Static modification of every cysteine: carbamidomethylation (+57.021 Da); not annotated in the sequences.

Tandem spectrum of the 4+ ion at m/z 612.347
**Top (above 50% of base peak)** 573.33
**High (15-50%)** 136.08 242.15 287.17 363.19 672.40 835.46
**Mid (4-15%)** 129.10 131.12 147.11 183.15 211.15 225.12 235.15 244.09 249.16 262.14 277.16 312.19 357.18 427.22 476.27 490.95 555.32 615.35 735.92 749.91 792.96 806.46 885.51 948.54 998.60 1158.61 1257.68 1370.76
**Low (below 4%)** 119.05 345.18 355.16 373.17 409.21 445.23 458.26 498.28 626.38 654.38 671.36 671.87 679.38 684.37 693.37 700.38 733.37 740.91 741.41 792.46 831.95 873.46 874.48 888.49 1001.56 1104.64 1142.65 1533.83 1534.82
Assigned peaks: {"y1 +K": 147.11, "y2 +D": 262.14, "y3 +T": 363.19, "y4 +L": 476.27, "y5 +P": 573.33, "y5(2+)": 287.17, "y6 +V": 672.40, "y7 +Y": 835.46, "y8 +I": 948.54, "y10 +GV": 1104.64, "b2 +LQ": 242.15, "b3 +D": 357.18, "b8": 873.46, "b9 +K": 1001.56, "b12(2+) +PLM": 671.87, "b13(2+) +G": 700.38, "b14(2+) +V": 749.91, "b15(2+) +I": 806.46, "y1-18": 129.10, "y3-18": 345.18, "y4-18": 458.26, "y5-18": 555.32, "y6-18": 654.38, "b2-17": 225.12, "b14-18(2+)": 740.91, "int(PL-28)": 183.15, "int(PL)": 211.15, "int(QD)": 244.09, "int(IY-28)": 249.16, "int(IY)": 277.16, "int(PLT)": 312.19, "int(DGSI)": 373.17, "int(PLTD)": 427.22, "int(PLMGV)": 498.28, "Y immonium": 136.08, "b14-18(2+) 13C": 741.41}
Peptide candidates:
1. LQDGSIKMKPLMGVIYVPLTDK, probability 99%
Chemical formula: C111H188N26O31S2
Intensity explained: 77%
Bond coverage: 14 of 21
Protein's organism: Homo sapiens
Observed mass: 2445.359 Da
Order not shown by the fragments: L1-Q2, G4-M8, P10-M12

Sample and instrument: The sample material stems from Homo sapiens. The proteins had been digested by trypsin. Fragmentation method: HCD.